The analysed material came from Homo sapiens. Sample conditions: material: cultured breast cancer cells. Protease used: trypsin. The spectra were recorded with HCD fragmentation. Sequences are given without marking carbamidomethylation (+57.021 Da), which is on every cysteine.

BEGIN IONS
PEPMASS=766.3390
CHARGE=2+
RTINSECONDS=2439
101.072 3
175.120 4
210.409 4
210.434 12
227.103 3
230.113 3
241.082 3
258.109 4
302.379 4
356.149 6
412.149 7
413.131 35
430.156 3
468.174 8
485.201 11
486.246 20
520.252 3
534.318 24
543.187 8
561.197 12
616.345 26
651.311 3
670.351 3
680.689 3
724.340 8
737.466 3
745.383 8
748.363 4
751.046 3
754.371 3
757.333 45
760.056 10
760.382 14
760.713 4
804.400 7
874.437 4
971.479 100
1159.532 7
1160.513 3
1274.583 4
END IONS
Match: QEN(+0.98)GMPEEPATTAR
Match confidence: almost certain
Modified residues: deamidation on N3
Precursor error: +0.9 ppm
Cleavages seen: 8 of 13
Protein: Serine/threonine-protein kinase PAK 4 (PAK4, O96013)
Position in protein: 113-126
Taxon: Homo sapiens
Residues whose order the peaks leave open: Q1-E2, P9-A13
Peak assignments:
a1	101.072
y1	175.120
internal PE	227.103
a2	230.113
b2-NH3	241.082
b2	258.109
internal PEE	356.149
b4-H2O	412.149
b4-NH3	413.131
b4	430.156
y9++	486.246
b5-H2O	543.187
b5	561.197
y6	616.345
y7	745.383
p-H2O++	757.333
y8	874.437
y9	971.479
y11	1159.532
y12	1274.583